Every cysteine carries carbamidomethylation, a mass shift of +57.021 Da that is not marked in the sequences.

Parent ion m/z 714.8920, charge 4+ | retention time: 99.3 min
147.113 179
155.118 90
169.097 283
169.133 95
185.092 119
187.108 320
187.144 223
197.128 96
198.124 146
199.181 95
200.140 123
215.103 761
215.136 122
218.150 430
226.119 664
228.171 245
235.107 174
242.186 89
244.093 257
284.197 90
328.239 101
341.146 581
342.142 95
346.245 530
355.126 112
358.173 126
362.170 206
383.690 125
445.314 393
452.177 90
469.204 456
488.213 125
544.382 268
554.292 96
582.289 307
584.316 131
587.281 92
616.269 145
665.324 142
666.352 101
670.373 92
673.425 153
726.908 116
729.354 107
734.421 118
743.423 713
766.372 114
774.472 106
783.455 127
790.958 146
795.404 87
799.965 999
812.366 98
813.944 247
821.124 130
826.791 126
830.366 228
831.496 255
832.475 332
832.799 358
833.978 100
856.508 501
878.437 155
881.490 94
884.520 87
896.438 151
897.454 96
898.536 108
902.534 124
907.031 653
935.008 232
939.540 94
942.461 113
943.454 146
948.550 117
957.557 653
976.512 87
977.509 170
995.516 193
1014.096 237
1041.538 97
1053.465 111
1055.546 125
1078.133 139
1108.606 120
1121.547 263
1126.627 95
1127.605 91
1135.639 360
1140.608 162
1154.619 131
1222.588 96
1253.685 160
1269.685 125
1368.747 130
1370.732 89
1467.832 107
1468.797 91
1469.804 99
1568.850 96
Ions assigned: 147.113 [y1 +K], 218.150 [y2 +A], 346.245 [y3 +K], 445.314 [y4 +V], 544.382 [y5 +V], 673.425 [y6 +E], 774.472 [y7 +T], 831.496 [y8 +G], 902.534 [y9 +A], 743.423 [y14²⁺], 799.965 [y15²⁺ +I], 856.508 [y16²⁺ +L], 907.031 [y17²⁺ +T], 957.557 [y18²⁺ +T], 1014.096 [y19²⁺ +L], 1078.133 [y20²⁺ +Q], 1135.639 [y21²⁺ +D], 881.490 [y24³⁺ +FPQ], 215.103 [b2 +VD], 362.170 [b3 +F], 587.281 [b5 +PQ], 830.366 [b7 +DQ], 943.454 [b8 +L], 200.140 [y2-H2O], 884.520 [y9-H2O], 1467.832 [y14-H2O], 734.421 [y14-H2O²⁺], 790.958 [y15-H2O²⁺], 948.550 [y18-H2O²⁺], 1126.627 [y21-H2O²⁺], 1370.732 [y25-NH3²⁺], 187.108 [a2], 198.124 [internal PQ-CO], 226.119 [internal PQ], 228.171 [internal VK], 244.093 [internal QD], 284.197 [internal LIG], 341.146 [internal PQD], 469.204 [internal PQDQ], 488.213 [internal DFPQ], 582.289 [internal PQDQL]
Best hit: VDFPQDQLTTLIGRIQEAGTEVVKAK
Estimated confidence: very strong, 99%
Also possible: nothing close
Precursor error: -0.1 ppm; Share of listed intensity explained: 61%; Source protein: Malate dehydrogenase (MDH2, F6TYW4); Protein positions: 216-241; Species: Equus caballus; Measured neutral mass: 2855.539 Da; Residues whose order the peaks leave open: V1-D2, P4-Q5, G13-E17

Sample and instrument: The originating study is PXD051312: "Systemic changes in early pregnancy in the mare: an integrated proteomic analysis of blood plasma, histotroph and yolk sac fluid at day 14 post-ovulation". organism=Equus caballus. The proteins underwent trypsin digestion. Fragmentation was carried out by HCD.